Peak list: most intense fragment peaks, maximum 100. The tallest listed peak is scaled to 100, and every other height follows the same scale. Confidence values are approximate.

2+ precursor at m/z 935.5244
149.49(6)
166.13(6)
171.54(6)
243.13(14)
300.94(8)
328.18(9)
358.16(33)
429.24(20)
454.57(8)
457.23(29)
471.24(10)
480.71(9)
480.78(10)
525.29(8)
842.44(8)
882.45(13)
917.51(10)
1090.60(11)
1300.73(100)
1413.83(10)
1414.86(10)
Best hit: LEDVLPLAEDITTILSK (confidence 90%)
Modified residues: none; Formula: C84H144N18O29; Calculated monoisotopic mass: 1869.0347 Da; Matched intensity: 67%; Cleavages seen: 5 of 16; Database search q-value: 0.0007; Taxon: Bos taurus; Peptide ends: one end was not made by the enzyme; Order taken from the database: L1-E2, P6-L7, A8-K17
Peak annotations: b2 243.13, int DVL 328.18, b3 358.16, a4 429.24, b4 457.23, y10 1090.60, y12 1300.73, y13 1413.83

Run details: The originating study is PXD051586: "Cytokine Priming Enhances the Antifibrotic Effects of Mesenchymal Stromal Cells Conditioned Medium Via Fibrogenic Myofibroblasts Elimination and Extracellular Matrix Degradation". The sample originates from Homo sapiens. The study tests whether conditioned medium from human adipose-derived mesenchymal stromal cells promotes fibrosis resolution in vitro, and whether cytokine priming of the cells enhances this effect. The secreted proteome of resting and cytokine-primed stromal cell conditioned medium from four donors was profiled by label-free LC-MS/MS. Sample conditions: strain: adipose-derived mesenchymal stromal cells; material: conditioned medium; treatment: none (resting); extract: proteins retained on 3 kDa filter. Proteins were subjected to digestion with trypsin. The data come from Orbitrap Fusion.